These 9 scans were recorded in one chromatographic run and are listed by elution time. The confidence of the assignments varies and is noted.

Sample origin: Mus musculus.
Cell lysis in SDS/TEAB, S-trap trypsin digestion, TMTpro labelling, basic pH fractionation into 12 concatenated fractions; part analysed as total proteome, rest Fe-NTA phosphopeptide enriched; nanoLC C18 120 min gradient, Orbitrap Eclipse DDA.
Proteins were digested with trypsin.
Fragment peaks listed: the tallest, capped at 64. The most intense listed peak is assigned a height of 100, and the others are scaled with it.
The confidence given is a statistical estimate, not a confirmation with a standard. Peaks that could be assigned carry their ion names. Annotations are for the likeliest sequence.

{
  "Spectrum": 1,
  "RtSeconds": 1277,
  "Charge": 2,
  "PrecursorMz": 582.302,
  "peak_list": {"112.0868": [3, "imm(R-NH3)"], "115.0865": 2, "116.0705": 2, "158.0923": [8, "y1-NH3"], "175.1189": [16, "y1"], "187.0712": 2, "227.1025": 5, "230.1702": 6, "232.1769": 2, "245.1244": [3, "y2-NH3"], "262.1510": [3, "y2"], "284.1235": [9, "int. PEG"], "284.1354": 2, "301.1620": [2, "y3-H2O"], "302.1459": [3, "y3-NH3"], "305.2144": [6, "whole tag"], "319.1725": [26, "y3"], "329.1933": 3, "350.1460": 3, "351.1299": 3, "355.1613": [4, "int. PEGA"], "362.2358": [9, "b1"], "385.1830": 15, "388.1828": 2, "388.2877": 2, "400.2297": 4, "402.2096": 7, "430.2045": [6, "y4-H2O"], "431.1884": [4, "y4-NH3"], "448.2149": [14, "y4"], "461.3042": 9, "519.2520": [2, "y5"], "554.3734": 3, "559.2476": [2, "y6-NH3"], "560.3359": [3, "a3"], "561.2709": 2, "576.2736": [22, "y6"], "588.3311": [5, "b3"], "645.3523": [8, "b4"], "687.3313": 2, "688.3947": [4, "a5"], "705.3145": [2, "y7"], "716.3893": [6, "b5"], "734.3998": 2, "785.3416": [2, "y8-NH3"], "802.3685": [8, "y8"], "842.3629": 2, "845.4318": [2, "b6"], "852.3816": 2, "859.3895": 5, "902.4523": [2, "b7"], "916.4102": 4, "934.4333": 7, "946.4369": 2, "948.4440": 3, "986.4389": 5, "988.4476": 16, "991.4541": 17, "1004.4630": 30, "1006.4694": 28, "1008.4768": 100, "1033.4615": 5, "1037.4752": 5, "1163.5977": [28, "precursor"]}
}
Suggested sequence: [+304.2071]-GPEGAQ[+0.9840]GSR
Estimated confidence: 99%
Modified residues: a TMTpro tag on the N-terminus and deamidation on Q6; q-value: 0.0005; Organism: Mus musculus; Order taken from the database: none

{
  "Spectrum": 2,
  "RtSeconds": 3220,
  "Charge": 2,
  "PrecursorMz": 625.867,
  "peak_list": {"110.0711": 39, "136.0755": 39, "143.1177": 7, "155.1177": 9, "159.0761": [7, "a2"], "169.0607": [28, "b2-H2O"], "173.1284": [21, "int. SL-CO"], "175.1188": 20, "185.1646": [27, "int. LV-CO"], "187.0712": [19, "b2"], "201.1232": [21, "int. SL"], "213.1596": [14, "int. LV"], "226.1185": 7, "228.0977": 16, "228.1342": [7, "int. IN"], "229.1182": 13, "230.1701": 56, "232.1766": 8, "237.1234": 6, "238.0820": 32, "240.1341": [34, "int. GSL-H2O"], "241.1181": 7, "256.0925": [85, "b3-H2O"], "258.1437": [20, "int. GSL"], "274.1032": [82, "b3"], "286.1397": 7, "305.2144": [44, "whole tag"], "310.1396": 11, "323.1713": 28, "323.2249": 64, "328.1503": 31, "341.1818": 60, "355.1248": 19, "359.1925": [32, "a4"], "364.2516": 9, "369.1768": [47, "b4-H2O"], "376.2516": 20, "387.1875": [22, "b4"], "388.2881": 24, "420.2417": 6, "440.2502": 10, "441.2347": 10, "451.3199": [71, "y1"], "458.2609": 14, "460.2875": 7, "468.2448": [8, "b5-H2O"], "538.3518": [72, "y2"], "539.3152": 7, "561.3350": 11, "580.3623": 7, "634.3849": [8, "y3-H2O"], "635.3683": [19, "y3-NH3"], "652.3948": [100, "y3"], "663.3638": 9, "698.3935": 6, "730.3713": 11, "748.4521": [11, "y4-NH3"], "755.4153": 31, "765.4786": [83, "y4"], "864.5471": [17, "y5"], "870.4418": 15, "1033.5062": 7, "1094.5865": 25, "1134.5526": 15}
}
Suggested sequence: EGSLVINSK[+304.2071]
Estimated confidence: 99%
Modified residues: a TMTpro tag on K9; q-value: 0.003; Order taken from the database: E1-G2

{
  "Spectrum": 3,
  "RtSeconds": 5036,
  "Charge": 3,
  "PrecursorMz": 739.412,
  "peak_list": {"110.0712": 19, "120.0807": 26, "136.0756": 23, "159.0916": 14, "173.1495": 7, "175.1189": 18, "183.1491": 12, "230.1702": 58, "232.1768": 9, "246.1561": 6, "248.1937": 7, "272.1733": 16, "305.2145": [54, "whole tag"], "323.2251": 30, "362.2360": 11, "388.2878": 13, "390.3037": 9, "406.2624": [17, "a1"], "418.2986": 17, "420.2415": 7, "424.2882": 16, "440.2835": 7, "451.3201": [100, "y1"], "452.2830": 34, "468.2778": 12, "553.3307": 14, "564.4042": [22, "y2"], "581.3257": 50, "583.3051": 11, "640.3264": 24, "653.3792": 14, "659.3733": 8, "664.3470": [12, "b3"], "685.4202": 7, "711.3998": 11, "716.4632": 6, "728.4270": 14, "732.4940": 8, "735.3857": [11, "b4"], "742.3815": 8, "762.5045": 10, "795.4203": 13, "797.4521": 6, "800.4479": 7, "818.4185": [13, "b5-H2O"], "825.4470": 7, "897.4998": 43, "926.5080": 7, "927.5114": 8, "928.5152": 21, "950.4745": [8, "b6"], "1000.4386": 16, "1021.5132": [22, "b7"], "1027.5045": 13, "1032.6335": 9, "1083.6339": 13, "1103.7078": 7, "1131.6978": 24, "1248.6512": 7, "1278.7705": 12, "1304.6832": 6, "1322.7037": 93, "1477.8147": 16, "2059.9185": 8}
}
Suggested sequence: [+304.2071]-ETEATNAILM[+15.9949]EQIK[+304.2071] via the M+1 peak
Estimated confidence: 70%
Other contenders: none of these, 30%

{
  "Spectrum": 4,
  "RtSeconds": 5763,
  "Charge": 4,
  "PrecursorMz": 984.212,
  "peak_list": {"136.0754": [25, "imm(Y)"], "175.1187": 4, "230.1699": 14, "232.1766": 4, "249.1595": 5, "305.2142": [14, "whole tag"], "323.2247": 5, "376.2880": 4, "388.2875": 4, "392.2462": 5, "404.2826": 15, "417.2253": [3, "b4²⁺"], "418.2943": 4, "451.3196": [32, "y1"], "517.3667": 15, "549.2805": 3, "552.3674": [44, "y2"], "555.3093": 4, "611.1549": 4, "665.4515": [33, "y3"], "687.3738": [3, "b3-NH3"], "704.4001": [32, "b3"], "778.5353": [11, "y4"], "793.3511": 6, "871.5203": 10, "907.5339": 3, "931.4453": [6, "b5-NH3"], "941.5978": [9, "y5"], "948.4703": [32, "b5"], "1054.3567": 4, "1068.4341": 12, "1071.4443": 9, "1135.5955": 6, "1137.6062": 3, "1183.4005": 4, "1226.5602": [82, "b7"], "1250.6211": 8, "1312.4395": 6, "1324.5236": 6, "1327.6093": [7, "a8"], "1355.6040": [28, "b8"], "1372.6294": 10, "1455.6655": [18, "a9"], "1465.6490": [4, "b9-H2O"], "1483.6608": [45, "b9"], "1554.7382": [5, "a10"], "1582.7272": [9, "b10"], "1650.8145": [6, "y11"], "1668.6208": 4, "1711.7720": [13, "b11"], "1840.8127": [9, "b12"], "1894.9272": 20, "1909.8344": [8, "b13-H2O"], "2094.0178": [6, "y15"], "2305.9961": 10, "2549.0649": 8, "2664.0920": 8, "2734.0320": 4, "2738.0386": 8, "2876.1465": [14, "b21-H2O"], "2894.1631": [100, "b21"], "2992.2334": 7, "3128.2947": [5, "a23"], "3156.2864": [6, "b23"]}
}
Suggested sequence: [+304.2071]-RQDEDYDEQVEESLQDEDDNDVYILTK[+304.2071] and a sodium ion in place of a proton (+21.982 Da), position not fixed by the fragments
Estimated confidence: 90%
Organism: Mus musculus

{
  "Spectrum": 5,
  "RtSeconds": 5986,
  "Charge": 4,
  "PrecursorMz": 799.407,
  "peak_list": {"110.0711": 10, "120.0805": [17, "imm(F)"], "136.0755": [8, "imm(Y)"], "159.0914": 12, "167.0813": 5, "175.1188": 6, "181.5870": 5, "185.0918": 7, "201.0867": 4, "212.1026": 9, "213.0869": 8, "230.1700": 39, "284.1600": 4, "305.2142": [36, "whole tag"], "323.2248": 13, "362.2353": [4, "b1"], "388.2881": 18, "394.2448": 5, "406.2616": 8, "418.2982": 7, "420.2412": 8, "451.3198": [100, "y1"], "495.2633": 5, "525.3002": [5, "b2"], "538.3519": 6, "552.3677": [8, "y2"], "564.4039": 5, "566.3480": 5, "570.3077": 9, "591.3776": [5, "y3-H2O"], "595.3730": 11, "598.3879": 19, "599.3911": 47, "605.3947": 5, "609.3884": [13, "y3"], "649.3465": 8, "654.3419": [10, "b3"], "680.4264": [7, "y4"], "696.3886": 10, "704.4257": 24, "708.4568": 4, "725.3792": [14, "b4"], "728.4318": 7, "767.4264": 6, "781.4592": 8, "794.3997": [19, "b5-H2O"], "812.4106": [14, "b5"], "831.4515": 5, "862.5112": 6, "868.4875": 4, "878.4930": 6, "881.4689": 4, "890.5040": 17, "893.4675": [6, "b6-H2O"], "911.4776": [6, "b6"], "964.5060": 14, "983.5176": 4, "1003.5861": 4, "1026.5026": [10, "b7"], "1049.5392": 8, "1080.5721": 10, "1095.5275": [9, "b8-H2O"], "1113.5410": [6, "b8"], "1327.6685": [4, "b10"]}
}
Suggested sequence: [+304.2071]-GYEASVDSLTFGAVTGPDPSEEAGTK[+304.2071] via the M+1 peak
Estimated confidence: 99%
Modified residues: a TMTpro tag on the N-terminus and a TMTpro tag on K26; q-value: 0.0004; Organism: Mus musculus; Order taken from the database: L9-T10, F11-E22

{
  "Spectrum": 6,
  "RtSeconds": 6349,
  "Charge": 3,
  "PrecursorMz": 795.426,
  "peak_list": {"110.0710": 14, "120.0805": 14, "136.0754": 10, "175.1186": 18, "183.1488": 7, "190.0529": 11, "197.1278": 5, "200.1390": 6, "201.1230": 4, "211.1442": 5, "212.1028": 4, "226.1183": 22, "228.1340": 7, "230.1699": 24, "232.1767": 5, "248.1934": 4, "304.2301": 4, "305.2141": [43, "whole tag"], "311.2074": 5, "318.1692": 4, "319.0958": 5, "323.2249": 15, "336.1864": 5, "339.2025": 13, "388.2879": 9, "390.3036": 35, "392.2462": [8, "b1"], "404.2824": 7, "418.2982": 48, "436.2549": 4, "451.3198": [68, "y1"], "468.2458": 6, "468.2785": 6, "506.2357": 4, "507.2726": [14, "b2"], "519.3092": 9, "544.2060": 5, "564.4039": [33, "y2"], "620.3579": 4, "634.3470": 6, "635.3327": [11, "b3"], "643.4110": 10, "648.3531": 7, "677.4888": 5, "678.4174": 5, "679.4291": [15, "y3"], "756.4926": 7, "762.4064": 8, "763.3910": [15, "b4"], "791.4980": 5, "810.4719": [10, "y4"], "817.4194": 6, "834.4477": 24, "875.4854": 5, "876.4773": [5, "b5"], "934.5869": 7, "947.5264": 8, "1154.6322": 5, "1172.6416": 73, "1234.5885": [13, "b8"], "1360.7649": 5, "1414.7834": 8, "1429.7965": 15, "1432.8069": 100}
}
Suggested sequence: [+304.2071]-SN[+0.9840]QQLENDLNLMDIK[+304.2071]
Estimated confidence: 99%
Modified residues: a TMTpro tag on the N-terminus, deamidation on N2 and a TMTpro tag on K15; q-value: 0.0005; Organism: Mus musculus; Order taken from the database: E6-D8, L9-L11

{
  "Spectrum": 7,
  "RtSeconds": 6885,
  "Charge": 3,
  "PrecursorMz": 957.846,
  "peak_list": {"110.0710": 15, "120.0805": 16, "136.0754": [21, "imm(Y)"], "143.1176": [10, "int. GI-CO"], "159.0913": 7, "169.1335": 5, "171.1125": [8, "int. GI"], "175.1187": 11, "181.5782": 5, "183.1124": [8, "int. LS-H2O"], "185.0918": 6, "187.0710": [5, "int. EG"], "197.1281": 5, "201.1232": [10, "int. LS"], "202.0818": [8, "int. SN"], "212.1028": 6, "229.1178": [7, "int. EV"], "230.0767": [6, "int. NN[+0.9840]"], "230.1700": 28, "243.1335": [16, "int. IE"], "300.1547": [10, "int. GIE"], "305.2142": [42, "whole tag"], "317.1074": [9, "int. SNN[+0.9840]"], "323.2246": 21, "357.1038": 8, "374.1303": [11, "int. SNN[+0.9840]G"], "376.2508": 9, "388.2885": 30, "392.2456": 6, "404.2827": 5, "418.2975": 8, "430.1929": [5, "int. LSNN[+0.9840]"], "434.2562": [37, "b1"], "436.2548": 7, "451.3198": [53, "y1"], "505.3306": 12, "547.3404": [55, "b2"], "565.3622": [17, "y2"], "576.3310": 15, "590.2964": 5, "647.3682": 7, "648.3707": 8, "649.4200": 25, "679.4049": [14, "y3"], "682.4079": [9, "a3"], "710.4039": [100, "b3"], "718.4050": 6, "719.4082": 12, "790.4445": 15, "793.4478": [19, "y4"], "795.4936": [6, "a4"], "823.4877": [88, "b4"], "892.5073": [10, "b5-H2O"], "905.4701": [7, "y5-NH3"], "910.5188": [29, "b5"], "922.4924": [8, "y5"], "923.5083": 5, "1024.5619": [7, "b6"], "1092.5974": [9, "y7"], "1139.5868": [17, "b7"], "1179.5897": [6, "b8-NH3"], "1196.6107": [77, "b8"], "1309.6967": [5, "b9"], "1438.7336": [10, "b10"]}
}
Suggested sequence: [+304.2071]-ELYLSNN[+0.9840]GIEVIEGLENNNK[+304.2071]
Estimated confidence: 98%
Modified residues: a TMTpro tag on the N-terminus, deamidation on N7 and a TMTpro tag on K20; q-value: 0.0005; Organism: Mus musculus; Order taken from the database: V11-E13, G14-L15

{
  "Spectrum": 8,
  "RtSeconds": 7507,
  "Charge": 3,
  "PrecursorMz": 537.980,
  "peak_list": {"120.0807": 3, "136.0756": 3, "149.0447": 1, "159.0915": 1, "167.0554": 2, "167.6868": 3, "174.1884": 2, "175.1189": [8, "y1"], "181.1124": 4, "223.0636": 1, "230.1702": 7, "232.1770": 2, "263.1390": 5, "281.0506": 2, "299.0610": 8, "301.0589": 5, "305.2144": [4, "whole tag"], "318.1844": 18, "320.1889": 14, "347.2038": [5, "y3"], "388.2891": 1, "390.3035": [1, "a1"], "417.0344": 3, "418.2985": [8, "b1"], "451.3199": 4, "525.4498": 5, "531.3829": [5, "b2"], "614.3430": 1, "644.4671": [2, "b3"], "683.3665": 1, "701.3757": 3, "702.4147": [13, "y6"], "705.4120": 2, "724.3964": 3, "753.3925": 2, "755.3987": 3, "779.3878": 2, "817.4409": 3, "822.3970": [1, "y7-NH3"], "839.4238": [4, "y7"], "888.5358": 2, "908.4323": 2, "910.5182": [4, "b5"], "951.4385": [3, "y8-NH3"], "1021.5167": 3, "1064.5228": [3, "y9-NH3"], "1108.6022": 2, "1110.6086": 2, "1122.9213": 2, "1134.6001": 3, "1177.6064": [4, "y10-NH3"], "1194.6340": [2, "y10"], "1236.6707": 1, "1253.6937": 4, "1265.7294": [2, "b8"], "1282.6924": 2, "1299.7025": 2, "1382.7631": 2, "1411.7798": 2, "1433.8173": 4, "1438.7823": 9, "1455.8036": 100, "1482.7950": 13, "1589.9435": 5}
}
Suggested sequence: [+304.2071]-IIIEDLLEATR, carrying a sodium ion in place of a proton (+21.982 Da) at an undetermined site
Estimated confidence: 90%
Organism: Mus musculus

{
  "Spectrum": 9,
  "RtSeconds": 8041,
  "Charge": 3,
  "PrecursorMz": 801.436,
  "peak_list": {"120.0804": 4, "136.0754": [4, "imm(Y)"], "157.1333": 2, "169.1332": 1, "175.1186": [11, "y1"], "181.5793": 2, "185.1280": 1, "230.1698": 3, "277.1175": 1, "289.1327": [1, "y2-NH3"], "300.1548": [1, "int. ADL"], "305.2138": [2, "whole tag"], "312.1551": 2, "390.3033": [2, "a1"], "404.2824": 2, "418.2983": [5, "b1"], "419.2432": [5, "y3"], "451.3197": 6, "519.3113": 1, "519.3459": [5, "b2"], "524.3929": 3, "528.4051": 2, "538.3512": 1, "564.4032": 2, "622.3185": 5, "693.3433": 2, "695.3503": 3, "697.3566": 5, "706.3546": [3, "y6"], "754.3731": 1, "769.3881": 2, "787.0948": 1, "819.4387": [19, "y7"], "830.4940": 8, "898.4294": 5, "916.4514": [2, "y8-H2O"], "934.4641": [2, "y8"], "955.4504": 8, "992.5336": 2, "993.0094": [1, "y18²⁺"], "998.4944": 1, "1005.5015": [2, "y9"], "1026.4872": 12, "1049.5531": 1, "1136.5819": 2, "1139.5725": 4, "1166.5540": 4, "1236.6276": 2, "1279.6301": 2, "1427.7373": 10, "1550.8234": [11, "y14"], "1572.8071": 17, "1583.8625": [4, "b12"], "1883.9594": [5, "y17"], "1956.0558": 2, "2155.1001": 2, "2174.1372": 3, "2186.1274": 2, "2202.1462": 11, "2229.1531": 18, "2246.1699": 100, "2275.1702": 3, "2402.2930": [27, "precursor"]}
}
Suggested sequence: [+304.2071]-LTPVDYLLGVADLTGELMR plus a sodium ion in place of a proton (+21.982 Da), site not determined
Estimated confidence: 90%
Organism: Mus musculus